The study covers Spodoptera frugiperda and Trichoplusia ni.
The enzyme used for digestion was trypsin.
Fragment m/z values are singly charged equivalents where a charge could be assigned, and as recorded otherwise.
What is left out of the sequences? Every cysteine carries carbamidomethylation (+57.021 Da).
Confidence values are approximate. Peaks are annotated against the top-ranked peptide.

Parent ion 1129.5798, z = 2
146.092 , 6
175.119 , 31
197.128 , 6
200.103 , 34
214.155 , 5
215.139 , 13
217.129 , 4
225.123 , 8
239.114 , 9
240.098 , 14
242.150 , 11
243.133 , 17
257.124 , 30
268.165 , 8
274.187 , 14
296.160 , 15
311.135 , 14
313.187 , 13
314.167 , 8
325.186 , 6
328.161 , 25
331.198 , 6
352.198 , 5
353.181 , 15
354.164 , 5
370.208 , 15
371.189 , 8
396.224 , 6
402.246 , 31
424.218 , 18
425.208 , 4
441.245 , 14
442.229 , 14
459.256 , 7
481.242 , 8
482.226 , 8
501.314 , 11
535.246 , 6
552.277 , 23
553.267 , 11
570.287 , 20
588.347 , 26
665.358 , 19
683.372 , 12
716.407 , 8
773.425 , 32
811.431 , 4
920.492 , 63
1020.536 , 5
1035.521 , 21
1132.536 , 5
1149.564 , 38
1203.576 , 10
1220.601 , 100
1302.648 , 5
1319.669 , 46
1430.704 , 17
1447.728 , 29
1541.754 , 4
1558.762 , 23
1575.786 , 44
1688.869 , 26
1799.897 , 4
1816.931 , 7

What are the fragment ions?
* 175.119 = y1 +R
* 274.187 = y2 +V
* 402.246 = y3 +Q
* 501.314 = y4 +V
* 588.347 = y5 +S
* 716.407 = y6 +Q
* 773.425 = y7 +G
* 920.492 = y8 +F
* 1035.521 = y9 +D
* 1149.564 = y10 +N
* 1220.601 = y11 +A
* 1319.669 = y12 +V
* 1447.728 = y13 +Q
* 1575.786 = y14 +Q
* 1688.869 = y15 +I
* 1816.931 = y16 +Q
* 243.133 = b2 +EL
* 442.229 = b4 +AQ
* 570.287 = b5 +Q
* 683.372 = b6 +I
* 811.431 = b7 +Q
* 1132.536 = y10-NH3
* 1203.576 = y11-NH3
* 1302.648 = y12-NH3
* 1430.704 = y13-NH3
* 1558.762 = y14-NH3
* 1799.897 = y16-NH3
* 225.123 = b2-H2O
* 296.160 = b3-H2O
* 424.218 = b4-H2O
* 552.277 = b5-H2O
* 553.267 = b5-NH3
* 665.358 = b6-H2O
* 215.139 = a2
* 200.103 = internal-AQ
* 214.155 = internal-QI-CO
* 242.150 = internal-QI
* 257.124 = internal-QQ
* 313.187 = internal-LAQ
* 328.161 = internal-AQQ
* 370.208 = internal-QQI
* 441.245 = internal-LAQQ

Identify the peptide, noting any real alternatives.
{"ELAQQIQQVANDFGQSVQVR": 0.99}